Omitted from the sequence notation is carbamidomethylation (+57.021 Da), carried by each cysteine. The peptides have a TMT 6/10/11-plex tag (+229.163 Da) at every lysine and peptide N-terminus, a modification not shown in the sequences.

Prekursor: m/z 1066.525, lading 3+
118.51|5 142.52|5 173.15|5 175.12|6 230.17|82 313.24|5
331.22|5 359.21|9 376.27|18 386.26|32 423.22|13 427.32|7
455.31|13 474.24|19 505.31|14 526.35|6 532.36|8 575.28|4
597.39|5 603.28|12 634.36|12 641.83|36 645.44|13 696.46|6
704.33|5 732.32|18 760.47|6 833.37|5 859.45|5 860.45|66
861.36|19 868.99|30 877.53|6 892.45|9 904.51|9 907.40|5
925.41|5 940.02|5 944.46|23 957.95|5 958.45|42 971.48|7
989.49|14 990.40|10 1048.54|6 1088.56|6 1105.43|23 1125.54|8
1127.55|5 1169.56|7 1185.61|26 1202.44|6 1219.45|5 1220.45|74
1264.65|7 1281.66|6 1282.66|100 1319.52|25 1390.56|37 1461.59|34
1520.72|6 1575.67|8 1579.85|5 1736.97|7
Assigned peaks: y1 +K (376.27); y2 +E (505.31); y3 +E (634.36); y5 +PE (860.45); y6 +E (989.49); y7 +V (1088.56); y8 +P (1185.61); y9 +P (1282.66); y9(2+) (641.83); y11 +PK (1736.97); y11(2+) (868.99); y12(2+) +A (904.51); y13(2+) +A (940.02); b1 +E (359.21); b2 +D (474.24); b3 +E (603.28); b4 +E (732.32); b5 +E (861.36); b6 +E (990.40); b7 +D (1105.43); b8 +D (1220.45); b9 +V (1319.52); b10 +A (1390.56); b11 +A (1461.59); b13(2+) +PK (958.45); b17(2+) (1169.56); y6-18 (971.48); y9-18 (1264.65); b8-18 (1202.44); a1 (331.22); a3 (575.28); a4 (704.33); a5 (833.37); int. PPVE (423.22); int. PK-28 (427.32); int. PK (455.31); int. APK (526.35); int. AAPK (597.39); int. PKPPVE (877.53); intact tag (230.17)
ID: EDEEEEDDVAAPKPPVEPEEEK
ID confidence: 99%
Modifications: only the fixed ones; Elemental formula: C129[13C]12H220N27[15N]3O53; Matched intensity: 82%; Precursor neutral mass: 3196.553 Da; Residues the ladder does not order: P12-K13, P18-E19

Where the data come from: The digesting enzyme was trypsin. Fragmentation by HCD.